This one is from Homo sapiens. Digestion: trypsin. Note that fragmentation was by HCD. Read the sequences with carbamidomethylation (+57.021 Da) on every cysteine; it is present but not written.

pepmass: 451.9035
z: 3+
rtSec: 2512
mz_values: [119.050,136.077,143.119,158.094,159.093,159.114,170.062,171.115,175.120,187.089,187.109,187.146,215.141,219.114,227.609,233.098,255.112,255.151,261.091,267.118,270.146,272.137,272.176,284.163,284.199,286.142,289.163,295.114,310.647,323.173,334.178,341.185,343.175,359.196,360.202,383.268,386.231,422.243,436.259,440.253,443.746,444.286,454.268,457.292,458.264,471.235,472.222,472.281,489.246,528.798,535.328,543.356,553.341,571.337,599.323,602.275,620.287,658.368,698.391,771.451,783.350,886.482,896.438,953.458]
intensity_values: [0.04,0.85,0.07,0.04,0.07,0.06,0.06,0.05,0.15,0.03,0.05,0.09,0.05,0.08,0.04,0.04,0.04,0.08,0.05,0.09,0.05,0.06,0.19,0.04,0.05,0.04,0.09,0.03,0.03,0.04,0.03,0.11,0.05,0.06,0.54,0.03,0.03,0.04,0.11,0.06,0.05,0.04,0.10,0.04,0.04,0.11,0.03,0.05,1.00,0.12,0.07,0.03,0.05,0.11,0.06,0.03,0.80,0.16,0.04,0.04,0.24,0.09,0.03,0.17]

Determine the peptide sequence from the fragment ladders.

For precursor m/z 451.9035 and charge 3+: neutral mass 1352.689 Da.

y series (read from the C-terminus; start 19.018, water plus a proton):
y1 175.120: +156.102 = R
y2 289.163: +114.043 = N
y3 360.202: +71.039 = A
y4 489.246: +129.044 = E
y5 620.287: +131.041 = M
y6 783.350: +163.063 = Y
y7 896.438: +113.088 = L/I
y8 953.458: +57.020 = G
Delta mass, final y ion to intact peptide (MH+): 400.24 = an unresolved gap

Series: b; read from: N-terminus; start: a proton (1.007):
b2 187.109: +186.102 = perhaps S + V (order unknown)
b ion 458.264: +271.155 = an unresolved gap

Between the cleavages of b 187.109 and y 953.458, by the precursor mass: 214.14 = perhaps L/I + T (order unknown)

Reading, N- to C-terminus: [186.102 Da][214.14 Da]GLYMEANR (unresolved stretches are given as masses). Leu and Ile weigh the same, so both are written L.

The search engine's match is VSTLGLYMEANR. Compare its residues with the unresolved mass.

VS accounts for the 186.102 gap (calc. 186.100).
TL accounts for the 214.14 gap (calc. 214.132).
Whole peptide: calculated 1352.676 Da, measured 1352.689.

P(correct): 99%
Peak annotations: immonium Y 136.08 | internal LG-CO 143.12 | y1-NH3 158.09 | a2 159.11 | internal LG 171.12 | y1 175.12 | b2 187.11 | internal TL-CO 187.15 | internal TL 215.14 | internal ME-CO 233.10 | internal ME 261.09 | internal YM-CO 267.12 | b3-H2O 270.15 | y2-NH3 272.14 | internal LGL 284.20 | y2 289.16 | internal YM 295.11 | y5 2+ 310.65 | internal GLY 334.18 | y3-NH3 343.18 | internal STLG 359.20 | y3 360.20 | b5-H2O 440.25 | b5 458.26 | y4-H2O 471.24 | y4-NH3 472.22 | y4 489.25 | b6-H2O 553.34 | y5-H2O 602.28 | y5 620.29 | y6 783.35 | y7 896.44 | y8 953.46